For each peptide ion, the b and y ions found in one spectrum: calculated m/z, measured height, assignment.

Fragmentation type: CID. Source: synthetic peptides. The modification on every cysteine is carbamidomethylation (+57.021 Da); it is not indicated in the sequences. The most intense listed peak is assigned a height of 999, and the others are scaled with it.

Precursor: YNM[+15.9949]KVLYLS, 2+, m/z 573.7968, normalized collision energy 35
* m/z 219.1339 (I 80) (y2)
* m/z 277.1256 (I 100) (b4++)
* m/z 278.1135 (I 50) (b2)
* m/z 382.1973 (I 70) (y3)
* m/z 383.2018 (I 30) (b6++)
* m/z 425.1489 (I 40) (b3)
* m/z 435.2437 (I 10) (y7++)
* m/z 464.7335 (I 140) (b7++)
* m/z 492.2652 (I 60) (y8++)
* m/z 495.2813 (I 60) (y4)
* m/z 521.2755 (I 999) (b8++)
* m/z 553.2439 (I 160) (b4)
* m/z 594.3497 (I 30) (y5)
* m/z 652.3123 (I 110) (b5)
* m/z 722.4447 (I 130) (y6)
* m/z 765.3964 (I 290) (b6)
* m/z 869.4801 (I 110) (y7)
* m/z 928.4597 (I 410) (b7)
* m/z 983.5230 (I 10) (y8)
* m/z 1041.5438 (I 30) (b8)

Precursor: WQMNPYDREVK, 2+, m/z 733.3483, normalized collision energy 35
* m/z 246.1812 (I 150) (y2)
* m/z 315.1452 (I 380) (b2)
* m/z 375.2238 (I 30) (y3)
* m/z 446.1856 (I 90) (b3)
* m/z 453.7376 (I 30) (y7++)
* m/z 510.7591 (I 20) (y8++)
* m/z 531.3250 (I 839) (y4)
* m/z 546.2400 (I 30) (b8++)
* m/z 560.2286 (I 150) (b4)
* m/z 576.2793 (I 210) (y9++)
* m/z 610.7613 (I 160) (b9++)
* m/z 640.3086 (I 200) (y10++)
* m/z 646.3519 (I 320) (y5)
* m/z 657.2814 (I 80) (b5)
* m/z 660.2955 (I 190) (b10++)
* m/z 809.4152 (I 50) (y6)
* m/z 820.3447 (I 20) (b6)
* m/z 906.4680 (I 999) (y7)
* m/z 935.3716 (I 549) (b7)
* m/z 1020.5109 (I 539) (y8)
* m/z 1091.4728 (I 50) (b8)
* m/z 1151.5514 (I 819) (y9)
* m/z 1220.5153 (I 819) (b9)
* m/z 1279.6100 (I 10) (y10)
* m/z 1319.5837 (I 519) (b10)

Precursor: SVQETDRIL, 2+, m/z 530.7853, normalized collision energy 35
* m/z 187.1077 (I 70) (b2)
* m/z 245.1860 (I 70) (y2)
* m/z 309.1845 (I 10) (y5++)
* m/z 315.1663 (I 100) (b3)
* m/z 401.2871 (I 60) (y3)
* m/z 408.6960 (I 150) (b7++)
* m/z 437.7351 (I 999) (y7++)
* m/z 444.2089 (I 100) (b4)
* m/z 465.2380 (I 599) (b8++)
* m/z 487.2693 (I 30) (y8++)
* m/z 516.3140 (I 170) (y4)
* m/z 545.2566 (I 40) (b5)
* m/z 617.3617 (I 220) (y5)
* m/z 660.2835 (I 20) (b6)
* m/z 746.4043 (I 280) (y6)
* m/z 816.3846 (I 240) (b7)
* m/z 874.4629 (I 210) (y7)
* m/z 929.4687 (I 260) (b8)

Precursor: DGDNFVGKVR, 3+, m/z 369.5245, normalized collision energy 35
* m/z 173.0557 (I 109) (b2)
* m/z 175.1190 (I 31) (y1)
* m/z 230.1555 (I 921) (y4++)
* m/z 274.1874 (I 109) (y2)
* m/z 279.6897 (I 172) (y5++)
* m/z 288.0826 (I 47) (b3)
* m/z 353.2239 (I 312) (y6++)
* m/z 402.1255 (I 78) (b4)
* m/z 410.2454 (I 999) (y7++)
* m/z 459.3038 (I 109) (y4)
* m/z 467.7589 (I 734) (y8++)
* m/z 496.2696 (I 281) (y9++)
* m/z 549.1940 (I 16) (b5)

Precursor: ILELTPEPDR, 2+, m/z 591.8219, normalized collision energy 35
* m/z 227.1754 (I 100) (b2)
* m/z 307.1506 (I 20) (y5++)
* m/z 356.2180 (I 140) (b3)
* m/z 357.6745 (I 30) (y6++)
* m/z 387.1987 (I 60) (y3)
* m/z 469.3021 (I 170) (b4)
* m/z 478.7378 (I 50) (y8++)
* m/z 516.2413 (I 20) (y4)
* m/z 535.2798 (I 40) (y9++)
* m/z 570.3497 (I 440) (b5)
* m/z 613.2940 (I 999) (y5)
* m/z 714.3417 (I 330) (y6)
* m/z 796.4451 (I 30) (b7)
* m/z 827.4258 (I 180) (y7)
* m/z 956.4683 (I 260) (y8)
* m/z 1008.5248 (I 10) (b9)
* m/z 1069.5524 (I 10) (y9)

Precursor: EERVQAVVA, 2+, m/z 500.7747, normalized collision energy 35
* m/z 189.1234 (I 130) (y2)
* m/z 406.7167 (I 240) (b7++)
* m/z 456.2509 (I 999) (b8++)
* m/z 642.3206 (I 30) (b5)
* m/z 713.3577 (I 40) (b6)
* m/z 812.4261 (I 330) (b7)

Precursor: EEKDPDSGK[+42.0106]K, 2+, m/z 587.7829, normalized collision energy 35
* m/z 259.0925 (I 30) (b2)
* m/z 337.1794 (I 10) (y6++)
* m/z 374.2398 (I 40) (y3)
* m/z 387.1874 (I 20) (b3)
* m/z 458.7404 (I 250) (y8++)
* m/z 461.2718 (I 320) (y4)
* m/z 502.2144 (I 210) (b4)
* m/z 514.7302 (I 120) (b9++)
* m/z 523.2617 (I 280) (y9++)
* m/z 576.2988 (I 110) (y5)
* m/z 673.3515 (I 999) (y6)
* m/z 714.2941 (I 120) (b6)
* m/z 788.3785 (I 270) (y7)
* m/z 916.4734 (I 30) (y8)
* m/z 1028.4531 (I 140) (b9)

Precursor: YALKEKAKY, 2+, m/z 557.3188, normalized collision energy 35
* m/z 235.1077 (I 90) (b2)
* m/z 303.1683 (I 10) (b5++)
* m/z 310.1761 (I 30) (y2)
* m/z 348.1918 (I 20) (b3)
* m/z 381.2133 (I 20) (y3)
* m/z 383.7265 (I 20) (y6++)
* m/z 440.2686 (I 170) (y7++)
* m/z 466.7818 (I 999) (b8++)
* m/z 476.2867 (I 230) (b4)
* m/z 509.3082 (I 50) (y4)
* m/z 605.3293 (I 40) (b5)
* m/z 638.3508 (I 100) (y5)
* m/z 733.4243 (I 40) (b6)
* m/z 766.4457 (I 120) (y6)
* m/z 804.4614 (I 80) (b7)
* m/z 879.5298 (I 100) (y7)
* m/z 932.5564 (I 20) (b8)
* m/z 950.5670 (I 20) (y8)

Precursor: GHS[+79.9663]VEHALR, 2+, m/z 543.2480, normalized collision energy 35
* m/z 175.1190 (I 120) (y1)
* m/z 195.0876 (I 360) (b2)
* m/z 231.0809 (I 10) (b4++)
* m/z 248.6532 (I 30) (y4++)
* m/z 288.2030 (I 110) (y2)
* m/z 295.6021 (I 60) (b5++)
* m/z 313.1745 (I 80) (y5++)
* m/z 359.2401 (I 160) (y3)
* m/z 362.0860 (I 110) (b3)
* m/z 362.7086 (I 130) (y6++)
* m/z 364.1316 (I 40) (b6++)
* m/z 399.6501 (I 40) (b7++)
* m/z 446.2079 (I 140) (y7++)
* m/z 456.1922 (I 90) (b8++)
* m/z 461.1544 (I 50) (b4)
* m/z 496.2990 (I 360) (y4)
* m/z 514.7373 (I 769) (y8++)
* m/z 590.1970 (I 140) (b5)
* m/z 625.3416 (I 310) (y5)
* m/z 724.4100 (I 999) (y6)
* m/z 727.2559 (I 70) (b6)
* m/z 798.2930 (I 30) (b7)
* m/z 891.4084 (I 440) (y7)
* m/z 911.3771 (I 130) (b8)

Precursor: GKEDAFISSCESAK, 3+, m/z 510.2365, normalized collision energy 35
* m/z 186.1237 (I 53) (b2)
* m/z 218.1499 (I 26) (y2)
* m/z 297.6312 (I 53) (y5++)
* m/z 305.1819 (I 53) (y3)
* m/z 315.1663 (I 53) (b3)
* m/z 324.6530 (I 79) (b6++)
* m/z 341.1472 (I 131) (y6++)
* m/z 381.1951 (I 999) (b7++)
* m/z 384.6633 (I 710) (y7++)
* m/z 424.7111 (I 394) (b8++)
* m/z 430.1932 (I 26) (b4)
* m/z 434.2245 (I 105) (y4)
* m/z 441.2053 (I 342) (y8++)
* m/z 468.2271 (I 184) (b9++)
* m/z 501.2303 (I 526) (b5)
* m/z 548.2424 (I 53) (b10++)
* m/z 550.2581 (I 53) (y10++)
* m/z 594.2552 (I 368) (y5)
* m/z 612.7637 (I 105) (b11++)
* m/z 648.2988 (I 473) (b6)
* m/z 656.2797 (I 105) (b12++)
* m/z 672.2928 (I 26) (y12++)
* m/z 681.2872 (I 368) (y6)
* m/z 691.7983 (I 131) (b13++)
* m/z 736.3403 (I 53) (y13++)
* m/z 761.3828 (I 368) (b7)
* m/z 768.3193 (I 973) (y7)
* m/z 848.4149 (I 53) (b8)
* m/z 881.4033 (I 53) (y8)

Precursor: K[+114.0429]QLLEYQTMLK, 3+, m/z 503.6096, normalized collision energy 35
* m/z 147.1128 (I 50) (y1)
* m/z 186.1055 (I 10) (b2++)
* m/z 242.6475 (I 60) (b3++)
* m/z 246.6461 (I 30) (y4++)
* m/z 260.1969 (I 120) (y2)
* m/z 299.1896 (I 120) (b4++)
* m/z 310.6754 (I 60) (y5++)
* m/z 363.7109 (I 240) (b5++)
* m/z 371.2037 (I 150) (b2)
* m/z 391.2374 (I 140) (y3)
* m/z 392.2071 (I 370) (y6++)
* m/z 445.2425 (I 400) (b6++)
* m/z 456.7284 (I 190) (y7++)
* m/z 484.2878 (I 649) (b3)
* m/z 492.2850 (I 999) (y4)
* m/z 509.2718 (I 10) (b7++)
* m/z 513.2704 (I 30) (y8++)
* m/z 559.7957 (I 50) (b8++)
* m/z 569.8124 (I 110) (y9++)
* m/z 597.3719 (I 280) (b4)
* m/z 620.3436 (I 290) (y5)
* m/z 625.3159 (I 250) (b9++)
* m/z 633.8417 (I 120) (y10++)
* m/z 681.8579 (I 410) (b10++)
* m/z 726.4145 (I 310) (b5)
* m/z 783.4069 (I 320) (y6)
* m/z 889.4778 (I 40) (b6)
* m/z 912.4495 (I 140) (y7)

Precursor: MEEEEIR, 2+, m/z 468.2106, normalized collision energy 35
* m/z 175.1190 (I 50) (y1)
* m/z 261.0904 (I 380) (b2)
* m/z 288.2030 (I 150) (y2)
* m/z 390.1329 (I 80) (b3)
* m/z 402.6903 (I 10) (y6++)
* m/z 417.2456 (I 70) (y3)
* m/z 519.1755 (I 40) (b4)
* m/z 546.2882 (I 160) (y4)
* m/z 648.2181 (I 60) (b5)
* m/z 675.3308 (I 999) (y5)
* m/z 761.3022 (I 30) (b6)
* m/z 804.3734 (I 280) (y6)

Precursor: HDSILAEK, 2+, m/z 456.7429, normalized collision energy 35
* m/z 147.1128 (I 195) (y1)
* m/z 227.1082 (I 26) (b4++)
* m/z 230.6419 (I 52) (y4++)
* m/z 253.0931 (I 714) (b2)
* m/z 276.1554 (I 143) (y2)
* m/z 319.1689 (I 26) (b6++)
* m/z 330.7000 (I 26) (y6++)
* m/z 340.1252 (I 182) (b3)
* m/z 347.1925 (I 169) (y3)
* m/z 388.2134 (I 52) (y7++)
* m/z 566.2933 (I 260) (b5)
* m/z 573.3607 (I 65) (y5)
* m/z 637.3304 (I 454) (b6)
* m/z 660.3926 (I 999) (y6)
* m/z 766.3730 (I 467) (b7)
* m/z 775.4196 (I 830) (y7)

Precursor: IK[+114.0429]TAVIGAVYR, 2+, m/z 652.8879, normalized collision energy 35
* m/z 338.1823 (I 50) (y2)
* m/z 356.2292 (I 230) (b2)
* m/z 370.7369 (I 10) (b6++)
* m/z 389.2345 (I 10) (y7++)
* m/z 424.7531 (I 20) (y8++)
* m/z 437.2507 (I 70) (y3)
* m/z 457.2769 (I 130) (b3)
* m/z 508.2878 (I 50) (y4)
* m/z 528.3140 (I 70) (b4)
* m/z 565.3093 (I 370) (y5)
* m/z 596.3458 (I 270) (y10++)
* m/z 627.3824 (I 170) (b5)
* m/z 678.3933 (I 340) (y6)
* m/z 740.4665 (I 180) (b6)
* m/z 777.4617 (I 190) (y7)
* m/z 797.4880 (I 20) (b7)
* m/z 848.4988 (I 280) (y8)
* m/z 868.5251 (I 40) (b8)
* m/z 949.5466 (I 999) (y9)
* m/z 967.5935 (I 50) (b9)
* m/z 1130.6569 (I 20) (b10)